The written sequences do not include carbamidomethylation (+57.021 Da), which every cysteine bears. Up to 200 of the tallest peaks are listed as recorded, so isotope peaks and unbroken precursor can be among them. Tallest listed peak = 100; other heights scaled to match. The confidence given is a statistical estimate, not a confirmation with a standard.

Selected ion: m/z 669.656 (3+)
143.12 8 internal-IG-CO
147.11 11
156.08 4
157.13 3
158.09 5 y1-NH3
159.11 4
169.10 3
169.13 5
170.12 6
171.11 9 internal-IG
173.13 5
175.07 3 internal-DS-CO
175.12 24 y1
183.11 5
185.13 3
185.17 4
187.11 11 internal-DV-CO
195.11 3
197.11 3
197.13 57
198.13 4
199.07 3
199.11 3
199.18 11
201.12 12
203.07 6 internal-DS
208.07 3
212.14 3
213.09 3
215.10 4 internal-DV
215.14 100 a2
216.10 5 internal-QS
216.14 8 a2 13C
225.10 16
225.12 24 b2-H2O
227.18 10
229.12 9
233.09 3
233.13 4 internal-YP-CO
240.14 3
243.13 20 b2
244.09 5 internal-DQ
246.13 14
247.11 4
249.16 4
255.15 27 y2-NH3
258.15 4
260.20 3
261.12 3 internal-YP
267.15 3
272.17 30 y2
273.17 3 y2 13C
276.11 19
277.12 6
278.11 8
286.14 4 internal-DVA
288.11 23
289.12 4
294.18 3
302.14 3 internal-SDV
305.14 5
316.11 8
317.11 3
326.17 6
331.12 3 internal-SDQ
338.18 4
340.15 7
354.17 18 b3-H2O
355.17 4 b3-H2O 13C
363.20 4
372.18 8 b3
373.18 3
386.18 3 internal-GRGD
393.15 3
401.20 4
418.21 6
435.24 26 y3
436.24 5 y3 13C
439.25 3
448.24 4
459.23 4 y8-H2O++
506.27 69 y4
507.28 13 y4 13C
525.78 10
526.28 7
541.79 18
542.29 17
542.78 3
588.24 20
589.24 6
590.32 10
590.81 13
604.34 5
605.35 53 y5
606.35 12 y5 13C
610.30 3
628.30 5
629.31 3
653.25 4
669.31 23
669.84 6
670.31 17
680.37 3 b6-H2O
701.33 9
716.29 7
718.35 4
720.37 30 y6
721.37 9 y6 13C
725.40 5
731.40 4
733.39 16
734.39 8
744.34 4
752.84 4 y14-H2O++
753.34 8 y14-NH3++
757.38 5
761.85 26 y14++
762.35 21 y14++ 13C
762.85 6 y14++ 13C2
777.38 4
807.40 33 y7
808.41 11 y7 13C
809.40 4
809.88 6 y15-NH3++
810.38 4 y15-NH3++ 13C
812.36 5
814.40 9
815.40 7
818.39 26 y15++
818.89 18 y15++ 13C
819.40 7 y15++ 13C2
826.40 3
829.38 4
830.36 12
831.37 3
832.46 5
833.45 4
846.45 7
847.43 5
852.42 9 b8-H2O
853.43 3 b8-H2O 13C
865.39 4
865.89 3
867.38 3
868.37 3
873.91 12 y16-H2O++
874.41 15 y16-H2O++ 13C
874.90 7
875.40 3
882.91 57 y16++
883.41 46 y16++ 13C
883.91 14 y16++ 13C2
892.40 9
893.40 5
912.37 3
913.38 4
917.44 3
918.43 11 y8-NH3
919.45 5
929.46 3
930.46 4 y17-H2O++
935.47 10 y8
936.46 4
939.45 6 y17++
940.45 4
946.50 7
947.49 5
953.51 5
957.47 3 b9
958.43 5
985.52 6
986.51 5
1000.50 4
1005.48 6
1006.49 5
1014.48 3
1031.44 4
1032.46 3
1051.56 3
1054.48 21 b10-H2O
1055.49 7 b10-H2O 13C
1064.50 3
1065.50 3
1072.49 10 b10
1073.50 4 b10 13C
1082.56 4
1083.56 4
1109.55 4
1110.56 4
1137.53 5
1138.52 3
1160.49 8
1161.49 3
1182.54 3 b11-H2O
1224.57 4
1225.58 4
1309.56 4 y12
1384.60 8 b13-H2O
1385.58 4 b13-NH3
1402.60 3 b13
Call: EIEIGRGDSDQSDVAYPR
Probability correct: 99%
Not ruled out: none
Modifications: none
Molecular formula: C83H131N25O33
Neutral mass: 2005.946 Da
Residues whose order the peaks leave open: G5-R6, G7-S9

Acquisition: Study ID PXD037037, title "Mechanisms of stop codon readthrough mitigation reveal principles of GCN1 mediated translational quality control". Species in the dataset: Caenorhabditis elegans and Homo sapiens. Enzyme used for proteolysis: trypsin. Acquisition details: instrument Q Exactive HF, fragmentation HCD.